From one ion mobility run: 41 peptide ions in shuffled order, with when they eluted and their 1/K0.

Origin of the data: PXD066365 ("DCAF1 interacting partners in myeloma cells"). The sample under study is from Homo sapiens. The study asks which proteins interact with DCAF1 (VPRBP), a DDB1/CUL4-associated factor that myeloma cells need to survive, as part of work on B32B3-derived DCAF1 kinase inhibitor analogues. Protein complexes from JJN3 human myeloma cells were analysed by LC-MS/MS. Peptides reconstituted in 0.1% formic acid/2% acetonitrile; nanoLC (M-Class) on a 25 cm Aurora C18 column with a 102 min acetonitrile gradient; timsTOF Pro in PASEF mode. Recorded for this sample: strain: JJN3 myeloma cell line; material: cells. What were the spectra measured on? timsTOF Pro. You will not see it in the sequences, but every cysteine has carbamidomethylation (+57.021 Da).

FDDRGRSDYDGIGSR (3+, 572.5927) RT 40.8 min; 1/K0 = 0.814
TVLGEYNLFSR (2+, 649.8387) RT 88.0 min; 1/K0 = 0.933
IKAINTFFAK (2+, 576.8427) RT 62.1 min; 1/K0 = 0.888
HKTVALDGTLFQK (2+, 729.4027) RT 52.9 min; 1/K0 = 0.991
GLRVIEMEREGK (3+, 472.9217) RT 43.3 min; 1/K0 = 0.751
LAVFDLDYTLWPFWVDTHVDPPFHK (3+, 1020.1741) RT 115.2 min; 1/K0 = 1.112
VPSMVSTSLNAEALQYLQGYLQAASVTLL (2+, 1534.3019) RT 119.1 min; 1/K0 = 1.513
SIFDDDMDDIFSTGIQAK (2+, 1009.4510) RT 106.6 min; 1/K0 = 1.175
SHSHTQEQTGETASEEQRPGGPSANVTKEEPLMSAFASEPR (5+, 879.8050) RT 66.7 min; 1/K0 = 0.984
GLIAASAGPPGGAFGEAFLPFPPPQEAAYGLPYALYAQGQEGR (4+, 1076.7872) RT 115.3 min; 1/K0 = 1.166
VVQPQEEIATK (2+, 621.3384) RT 43.9 min; 1/K0 = 0.899
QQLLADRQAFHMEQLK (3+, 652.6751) RT 65.7 min; 1/K0 = 0.912
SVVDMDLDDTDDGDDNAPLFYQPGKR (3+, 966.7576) RT 92.6 min; 1/K0 = 0.966
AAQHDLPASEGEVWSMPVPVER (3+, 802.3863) RT 87.0 min; 1/K0 = 0.911
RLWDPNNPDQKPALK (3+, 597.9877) RT 52.0 min; 1/K0 = 0.772
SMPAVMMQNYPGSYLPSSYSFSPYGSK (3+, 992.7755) RT 102.8 min; 1/K0 = 0.983
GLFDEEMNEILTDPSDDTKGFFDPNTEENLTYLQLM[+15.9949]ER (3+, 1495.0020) RT 112.8 min; 1/K0 = 1.230
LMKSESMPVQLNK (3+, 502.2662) RT 52.5 min; 1/K0 = 0.783
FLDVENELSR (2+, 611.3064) RT 76.0 min; 1/K0 = 0.901
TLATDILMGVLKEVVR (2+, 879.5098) RT 116.9 min; 1/K0 = 1.168
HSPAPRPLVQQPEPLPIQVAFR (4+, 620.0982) RT 86.0 min; 1/K0 = 0.894
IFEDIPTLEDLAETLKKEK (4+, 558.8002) RT 104.6 min; 1/K0 = 0.822
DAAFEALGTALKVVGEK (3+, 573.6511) RT 100.7 min; 1/K0 = 0.872
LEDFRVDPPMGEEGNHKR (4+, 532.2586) RT 52.0 min; 1/K0 = 0.836
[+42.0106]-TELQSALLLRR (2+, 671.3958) RT 87.4 min; 1/K0 = 0.985
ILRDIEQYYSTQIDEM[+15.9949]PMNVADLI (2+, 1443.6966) RT 109.6 min; 1/K0 = 1.386
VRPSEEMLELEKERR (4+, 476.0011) RT 50.2 min; 1/K0 = 0.757
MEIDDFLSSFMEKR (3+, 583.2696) RT 106.8 min; 1/K0 = 0.856
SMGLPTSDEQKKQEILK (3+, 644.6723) RT 51.3 min; 1/K0 = 0.859
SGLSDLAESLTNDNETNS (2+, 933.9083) RT 95.9 min; 1/K0 = 1.104
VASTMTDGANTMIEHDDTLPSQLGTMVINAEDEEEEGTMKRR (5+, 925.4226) RT 99.3 min; 1/K0 = 1.059
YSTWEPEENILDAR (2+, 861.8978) RT 88.2 min; 1/K0 = 1.080
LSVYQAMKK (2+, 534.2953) RT 41.8 min; 1/K0 = 0.874
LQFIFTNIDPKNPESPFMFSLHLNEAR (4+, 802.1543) RT 108.2 min; 1/K0 = 0.918
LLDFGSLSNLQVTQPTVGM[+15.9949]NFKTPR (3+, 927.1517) RT 97.8 min; 1/K0 = 1.014
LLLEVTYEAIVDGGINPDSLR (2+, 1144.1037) RT 111.7 min; 1/K0 = 1.222
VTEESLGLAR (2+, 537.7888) RT 46.0 min; 1/K0 = 0.845
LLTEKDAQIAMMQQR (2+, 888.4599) RT 66.8 min; 1/K0 = 1.101
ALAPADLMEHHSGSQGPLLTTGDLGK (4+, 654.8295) RT 82.4 min; 1/K0 = 0.898
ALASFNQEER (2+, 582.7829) RT 44.6 min; 1/K0 = 0.872
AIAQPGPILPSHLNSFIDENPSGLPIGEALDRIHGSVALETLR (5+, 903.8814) RT 108.2 min; 1/K0 = 1.054